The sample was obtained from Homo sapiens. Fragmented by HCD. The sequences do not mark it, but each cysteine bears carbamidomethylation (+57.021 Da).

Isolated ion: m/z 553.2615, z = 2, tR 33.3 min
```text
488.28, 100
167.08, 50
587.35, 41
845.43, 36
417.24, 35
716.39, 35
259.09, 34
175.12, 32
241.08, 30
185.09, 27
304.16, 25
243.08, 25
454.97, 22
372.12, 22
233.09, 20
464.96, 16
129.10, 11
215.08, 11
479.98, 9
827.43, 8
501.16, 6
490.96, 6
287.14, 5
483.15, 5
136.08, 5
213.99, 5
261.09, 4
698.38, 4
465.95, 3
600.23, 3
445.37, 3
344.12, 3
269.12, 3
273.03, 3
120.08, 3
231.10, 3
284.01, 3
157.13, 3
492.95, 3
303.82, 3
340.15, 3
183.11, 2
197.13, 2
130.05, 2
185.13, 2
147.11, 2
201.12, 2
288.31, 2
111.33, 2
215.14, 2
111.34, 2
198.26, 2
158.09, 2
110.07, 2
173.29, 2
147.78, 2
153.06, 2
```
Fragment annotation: 488.28 y4+; 587.35 y5+; 845.43 y7+; 417.24 y3+; 716.39 y6+; 259.09 int. EE; 175.12 y1+; 241.08 int. EE-H2O; 304.16 y2+; 243.08 b2-H2O+; 372.12 b3-H2O+; 233.09 a2+; 827.43 y7-H2O+; 501.16 b4-H2O+; 287.14 y2-NH3+; 261.09 b2+; 698.38 y6-H2O+; 600.23 b5-H2O+; 231.10 int. EE-CO; 157.13 int. AI-CO; 185.13 int. AI; 158.09 y1-NH3+
Shortlist:
#1 Q[Deamidated]MEEVAIER, 99%
Precursor error: -3.3 ppm
Explained intensity: 68%
Precursor neutral mass: 1104.508 Da
Residues the ladder does not order: Q1-M2